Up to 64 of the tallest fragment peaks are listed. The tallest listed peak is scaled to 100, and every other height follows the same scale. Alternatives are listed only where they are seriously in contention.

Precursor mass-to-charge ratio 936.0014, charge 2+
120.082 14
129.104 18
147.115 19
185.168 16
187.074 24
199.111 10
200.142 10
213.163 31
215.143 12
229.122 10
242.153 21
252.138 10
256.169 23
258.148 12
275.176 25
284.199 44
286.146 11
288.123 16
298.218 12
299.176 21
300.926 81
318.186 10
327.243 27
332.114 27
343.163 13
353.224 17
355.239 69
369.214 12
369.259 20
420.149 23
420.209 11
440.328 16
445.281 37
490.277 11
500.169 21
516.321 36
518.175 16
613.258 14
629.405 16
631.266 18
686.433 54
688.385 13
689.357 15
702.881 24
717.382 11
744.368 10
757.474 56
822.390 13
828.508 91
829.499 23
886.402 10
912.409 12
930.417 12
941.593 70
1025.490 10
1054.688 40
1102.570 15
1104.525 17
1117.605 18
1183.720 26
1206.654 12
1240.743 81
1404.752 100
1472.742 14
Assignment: GETDDLGELLAAGLAGIQK
Assignment confidence: very high
Mass error: +10.6 ppm | Intensity explained: 57% | From protein: phosphoenolpyruvate--glycerone phosphotransferase (dhaL, A0A2R8A430) | Residues: 94-112 | Protein's organism: Carnobacterium divergens
Ion assignments:
120.082 14 unassigned
129.104 18 y1-18
147.115 19 y1
185.168 16 unassigned
187.074 24 b2
199.111 10 unassigned
200.142 10 unassigned
213.163 31 unassigned
215.143 12 unassigned
229.122 10 unassigned
242.153 21 internal AGL
252.138 10 unassigned
256.169 23 internal LAA
258.148 12 y2-17
275.176 25 y2
284.199 44 unassigned
286.146 11 internal DLG
288.123 16 b3
298.218 12 internal LLA
299.176 21 internal GIQ
300.926 81 unassigned
318.186 10 unassigned
327.243 27 unassigned
332.114 27 internal TDD
343.163 13 unassigned
353.224 17 unassigned
355.239 69 internal LAGI
369.214 12 unassigned
369.259 20 unassigned
420.149 23 unassigned
420.209 11 unassigned
440.328 16 unassigned
445.281 37 y4
490.277 11 unassigned
500.169 21 b5-18
516.321 36 y5
518.175 16 b5
613.258 14 b6-18
629.405 16 y6
631.266 18 b6
686.433 54 y7
688.385 13 unassigned
689.357 15 unassigned
702.881 24 unassigned
717.382 11 unassigned
744.368 10 unassigned
757.474 56 y8
822.390 13 unassigned
828.508 91 y9
829.499 23 unassigned
886.402 10 unassigned
912.409 12 b9-18
930.417 12 b9
941.593 70 y10
1025.490 10 b10-18
1054.688 40 y11
1102.570 15 unassigned
1104.525 17 unassigned
1117.605 18 unassigned
1183.720 26 y12
1206.654 12 unassigned
1240.743 81 y13
1404.752 100 unassigned
1472.742 14 unassigned

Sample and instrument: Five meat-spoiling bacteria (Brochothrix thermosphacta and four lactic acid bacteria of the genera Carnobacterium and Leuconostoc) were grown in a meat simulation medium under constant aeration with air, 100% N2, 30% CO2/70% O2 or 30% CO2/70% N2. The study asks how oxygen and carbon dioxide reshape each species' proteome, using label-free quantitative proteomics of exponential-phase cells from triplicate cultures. Digestion of the proteins employed trypsin. Instrument: Q Exactive HF-X (fragmentation by HCD).